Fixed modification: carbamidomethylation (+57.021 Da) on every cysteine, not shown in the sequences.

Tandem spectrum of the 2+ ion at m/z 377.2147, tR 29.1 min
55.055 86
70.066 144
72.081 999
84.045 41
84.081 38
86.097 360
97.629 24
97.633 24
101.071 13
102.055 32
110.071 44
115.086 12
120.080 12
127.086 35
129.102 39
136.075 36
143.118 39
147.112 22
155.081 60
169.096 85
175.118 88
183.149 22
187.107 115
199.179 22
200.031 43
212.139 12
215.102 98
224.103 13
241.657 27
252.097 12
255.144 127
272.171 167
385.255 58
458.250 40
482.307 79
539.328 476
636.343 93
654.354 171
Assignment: VDGPLPR (firm)
PTMs: none
Theoretical neutral mass: 752.4181 Da
Bond coverage: 6 of 6
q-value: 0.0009
Peak assignments: y1 (175.118) | y2 (272.171) | y3 (385.255) | y4 (482.307) | y4++ (241.657) | y5 (539.328) | y6 (654.354) | b2 (215.102) | y2-NH3 (255.144) | y6-H2O (636.343) | a2 (187.107) | internal-GP-CO (127.086) | internal-GP (155.081) | imm P (70.066) | imm V (72.081) | imm L/I (86.097)

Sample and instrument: Sample from Bos taurus. Conditions of this sample: strain: TBL20 (BL20 infected with Theileria annulata Hissar); material: extracellular vesicles from culture supernatant; treatment: Theileria annulata infection; time: 12 hours conditioning; medium: RPMI with 20% EV-depleted fetal calf serum; extract: ultracentrifugation EV pellet, tryptic digest. The proteins underwent trypsin digestion. Spectra from Q Exactive.